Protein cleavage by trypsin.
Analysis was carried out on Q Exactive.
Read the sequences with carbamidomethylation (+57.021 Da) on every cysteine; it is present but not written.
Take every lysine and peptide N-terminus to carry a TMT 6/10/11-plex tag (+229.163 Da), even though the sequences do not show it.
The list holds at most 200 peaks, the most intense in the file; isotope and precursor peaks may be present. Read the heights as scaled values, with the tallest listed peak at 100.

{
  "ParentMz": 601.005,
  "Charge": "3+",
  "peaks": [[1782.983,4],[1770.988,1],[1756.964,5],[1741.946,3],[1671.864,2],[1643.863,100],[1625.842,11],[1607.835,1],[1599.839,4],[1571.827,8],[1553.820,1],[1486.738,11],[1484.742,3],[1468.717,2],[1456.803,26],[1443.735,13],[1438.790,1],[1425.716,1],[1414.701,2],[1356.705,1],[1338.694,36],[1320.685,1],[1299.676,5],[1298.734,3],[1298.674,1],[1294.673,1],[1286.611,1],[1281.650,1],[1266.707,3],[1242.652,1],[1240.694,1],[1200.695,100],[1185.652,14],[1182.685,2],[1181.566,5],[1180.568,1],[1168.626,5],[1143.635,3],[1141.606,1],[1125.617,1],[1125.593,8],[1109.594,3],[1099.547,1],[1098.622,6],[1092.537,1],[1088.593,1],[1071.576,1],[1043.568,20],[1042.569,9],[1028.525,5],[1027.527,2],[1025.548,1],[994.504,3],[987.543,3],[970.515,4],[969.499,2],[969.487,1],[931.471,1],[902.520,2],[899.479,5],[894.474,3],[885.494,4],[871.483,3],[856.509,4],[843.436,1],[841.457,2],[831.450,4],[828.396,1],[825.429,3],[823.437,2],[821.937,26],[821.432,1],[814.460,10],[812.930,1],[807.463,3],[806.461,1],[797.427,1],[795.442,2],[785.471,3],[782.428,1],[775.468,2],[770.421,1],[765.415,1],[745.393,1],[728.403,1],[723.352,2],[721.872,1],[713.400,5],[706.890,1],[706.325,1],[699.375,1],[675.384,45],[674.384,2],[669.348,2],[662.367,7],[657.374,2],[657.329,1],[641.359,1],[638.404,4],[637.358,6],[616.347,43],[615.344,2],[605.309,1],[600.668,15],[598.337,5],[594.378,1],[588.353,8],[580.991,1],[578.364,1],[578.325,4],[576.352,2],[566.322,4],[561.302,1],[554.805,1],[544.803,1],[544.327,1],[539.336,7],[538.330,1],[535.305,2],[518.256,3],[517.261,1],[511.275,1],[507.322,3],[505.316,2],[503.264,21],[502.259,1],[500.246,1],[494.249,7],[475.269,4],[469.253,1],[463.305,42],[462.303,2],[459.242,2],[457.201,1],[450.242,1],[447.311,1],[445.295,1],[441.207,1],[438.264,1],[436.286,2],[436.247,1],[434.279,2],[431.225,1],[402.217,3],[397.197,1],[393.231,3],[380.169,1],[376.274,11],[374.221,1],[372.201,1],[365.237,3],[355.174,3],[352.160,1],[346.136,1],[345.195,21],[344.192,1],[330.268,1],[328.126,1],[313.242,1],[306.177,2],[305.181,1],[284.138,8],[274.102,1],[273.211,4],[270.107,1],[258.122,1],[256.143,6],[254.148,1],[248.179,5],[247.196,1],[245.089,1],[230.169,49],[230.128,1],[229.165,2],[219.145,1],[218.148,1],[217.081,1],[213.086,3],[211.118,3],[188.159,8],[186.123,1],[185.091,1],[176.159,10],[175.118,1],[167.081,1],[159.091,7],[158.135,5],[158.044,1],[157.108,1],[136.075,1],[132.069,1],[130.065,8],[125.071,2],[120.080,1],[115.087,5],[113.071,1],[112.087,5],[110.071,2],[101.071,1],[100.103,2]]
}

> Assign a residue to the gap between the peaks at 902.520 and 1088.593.
It works out to 186.073, which fits tryptophan (W) (residue mass 186.079).

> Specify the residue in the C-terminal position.
Lysine, symbol K.

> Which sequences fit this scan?
DGTLPWARPDSK (confidence 0.99)

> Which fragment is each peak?
112.09  immonium R-17
159.09  immonium W
230.17  tag ion
345.20  b1
355.17  internal PWA
374.22  a2
376.27  y1
402.22  b2
445.30  y2-18
463.31  y2
475.27  a3
503.26  b3
511.28  internal PWAR
544.80  y7(2+)
554.81  b8-18(2+)
561.30  y3-17
588.35  a4
598.34  b4-18
616.35  b4
641.36  y9-17(2+)
657.37  y4-18
675.38  y4
713.40  b5
723.35  internal PWARPD
814.46  y5-17
871.48  a6
885.49  y6-17
899.48  b6
902.52  y6
970.52  b7
1071.58  y7-17
1088.59  y7
1109.59  b8-17
1168.63  y8-17
1185.65  y8
1298.73  y9
1320.69  b10-18
1338.69  b10
1425.72  b11
1438.79  y11-18
1456.80  y11